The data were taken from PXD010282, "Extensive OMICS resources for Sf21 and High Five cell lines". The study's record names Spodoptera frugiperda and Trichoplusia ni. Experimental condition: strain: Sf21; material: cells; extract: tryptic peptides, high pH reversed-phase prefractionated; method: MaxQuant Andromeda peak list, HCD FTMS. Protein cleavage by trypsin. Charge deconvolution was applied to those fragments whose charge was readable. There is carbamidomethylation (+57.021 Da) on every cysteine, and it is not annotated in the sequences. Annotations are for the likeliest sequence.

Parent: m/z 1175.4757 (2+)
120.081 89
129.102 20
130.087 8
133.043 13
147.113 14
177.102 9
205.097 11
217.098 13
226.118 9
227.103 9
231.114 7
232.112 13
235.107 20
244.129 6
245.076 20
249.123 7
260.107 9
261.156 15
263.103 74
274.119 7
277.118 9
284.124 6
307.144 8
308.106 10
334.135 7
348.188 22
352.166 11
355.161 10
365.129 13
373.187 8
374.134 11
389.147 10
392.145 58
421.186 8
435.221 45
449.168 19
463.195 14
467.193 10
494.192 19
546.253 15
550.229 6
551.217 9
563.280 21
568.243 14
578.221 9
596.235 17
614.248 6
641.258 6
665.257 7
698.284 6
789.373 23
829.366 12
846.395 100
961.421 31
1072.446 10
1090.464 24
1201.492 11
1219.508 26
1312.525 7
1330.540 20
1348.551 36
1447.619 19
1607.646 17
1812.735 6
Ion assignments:
immonium F: 120.081
y1-H2O: 129.102
y1-NH3: 130.087
immonium C(cam): 133.043
y1: 147.113
int FG-CO: 177.102
int FG: 205.097
int PE: 227.103
int CV-CO: 232.112
a2: 235.107
y2-NH3: 244.129
int DE: 245.076
int EF-CO: 249.123
int CV: 260.107
y2: 261.156
b2: 263.103
int EF: 277.118
int GPE: 284.124
int FC: 308.106
y3: 348.188
int FGF: 352.166
int PEQ: 355.161
int GFC: 365.129
b3-H2O: 374.134
int CVE: 389.147
b3: 392.145
y4: 435.221
int DEFG: 449.168
y5-NH3: 546.253
y5: 563.280
a5: 568.243
b5-H2O: 578.221
b5: 596.235
y7: 789.373
y8-NH3: 829.366
y8: 846.395
y9: 961.421
y10-H2O: 1072.446
y10: 1090.464
y11-H2O: 1201.492
y11: 1219.508
y12-H2O: 1330.540
y12: 1348.551
y13: 1447.619
y14: 1607.646
Sequence: FDEFGFCVEEEDGPEQSSNK (prob. 99%)
Elemental formula: C100H140N24O40S; Theoretical neutral mass: 2348.9379 Da; Explained intensity: 86%; Protein's organism: Spodoptera frugiperda; Stretches of unproven order: F1-D2, F4-G5, P14-E15